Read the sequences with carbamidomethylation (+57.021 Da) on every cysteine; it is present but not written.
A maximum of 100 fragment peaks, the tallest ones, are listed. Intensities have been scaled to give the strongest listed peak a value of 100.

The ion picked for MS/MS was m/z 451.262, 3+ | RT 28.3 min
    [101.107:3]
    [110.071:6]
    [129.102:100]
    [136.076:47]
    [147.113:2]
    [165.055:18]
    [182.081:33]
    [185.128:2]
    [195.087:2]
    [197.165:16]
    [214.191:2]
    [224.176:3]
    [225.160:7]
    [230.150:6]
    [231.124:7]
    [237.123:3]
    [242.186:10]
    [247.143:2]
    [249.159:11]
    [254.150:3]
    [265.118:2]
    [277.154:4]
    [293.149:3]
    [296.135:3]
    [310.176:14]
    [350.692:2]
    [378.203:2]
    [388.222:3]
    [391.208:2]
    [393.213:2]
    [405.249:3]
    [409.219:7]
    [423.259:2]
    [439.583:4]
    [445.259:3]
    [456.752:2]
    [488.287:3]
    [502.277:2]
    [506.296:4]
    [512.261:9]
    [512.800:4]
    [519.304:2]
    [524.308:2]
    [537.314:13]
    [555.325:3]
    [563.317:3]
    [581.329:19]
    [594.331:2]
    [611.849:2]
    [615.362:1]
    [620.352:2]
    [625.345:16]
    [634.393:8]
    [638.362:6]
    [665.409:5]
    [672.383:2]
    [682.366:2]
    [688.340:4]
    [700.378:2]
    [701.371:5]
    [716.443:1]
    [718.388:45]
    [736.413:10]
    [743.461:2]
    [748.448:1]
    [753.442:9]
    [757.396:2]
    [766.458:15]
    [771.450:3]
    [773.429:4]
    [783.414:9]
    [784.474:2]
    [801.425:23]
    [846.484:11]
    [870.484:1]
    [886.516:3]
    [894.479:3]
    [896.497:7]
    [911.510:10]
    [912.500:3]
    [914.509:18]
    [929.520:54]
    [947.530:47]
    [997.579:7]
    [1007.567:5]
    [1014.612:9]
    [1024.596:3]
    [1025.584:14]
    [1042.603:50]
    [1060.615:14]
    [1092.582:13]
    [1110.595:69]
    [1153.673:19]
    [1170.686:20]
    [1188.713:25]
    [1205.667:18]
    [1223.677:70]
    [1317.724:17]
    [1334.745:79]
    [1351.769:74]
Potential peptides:
  KLYTKHGTLKY	0.99
Matched intensity: 60%; Bonds covered: 10 of 10; Order not fixed by the main ion series: none
Fragment assignments:
precursor+ 1351.769
y10+ 1223.677
y9+ 1110.595
b8+ 929.520
b9+ 1042.603
y8+ 947.530
Y immonium 136.076
y6+ 718.388
y1+ 182.081
y5+ 581.329
b10-NH3+ 1153.673
y10-H2O+ 1205.667
b9-NH3+ 1025.584
y2+ 310.176
y9-H2O+ 1092.582
int(LY-CO) 249.159
y7+ 846.484
b2+ 242.186
b8-H2O+ 911.510
a9+ 1014.612
b6-H2O+ 753.442
b5+ 634.393
int(HGTL) 409.219
b2-NH3+ 225.160
int(TK) 230.150
H immonium 110.071
b4+ 506.296
int(LY) 277.154
b9-H2O++ 512.800
b2-H2O+ 224.176
b6+ 771.450
b3+ 405.249
y5-H2O+ 563.317
int(HGT) 296.135
b4-H2O+ 488.287
int(YT-CO) 237.123
precursor-H2O+++ 445.259
y2-NH3+ 293.149
b8-NH3+ 912.500
b3-NH3+ 388.222
b9-H2O+ 1024.596
a1+ 101.107
int(YT) 265.118
y6-H2O+ 700.378
b8-NH3++ 456.752
int(HG) 195.087
y3+ 423.259
y4+ 524.308
a6+ 743.461
int(YTK) 393.213
y6-H2O++ 350.692
int(LYT) 378.203
a2+ 214.191

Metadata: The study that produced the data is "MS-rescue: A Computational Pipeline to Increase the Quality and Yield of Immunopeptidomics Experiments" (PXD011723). Species sampled: Homo sapiens. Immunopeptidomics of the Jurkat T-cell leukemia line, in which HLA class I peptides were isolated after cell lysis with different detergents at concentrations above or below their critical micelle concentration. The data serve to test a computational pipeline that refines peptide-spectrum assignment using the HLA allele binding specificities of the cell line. Protease digestion: not performed. These spectra were measured on Orbitrap Fusion Lumos.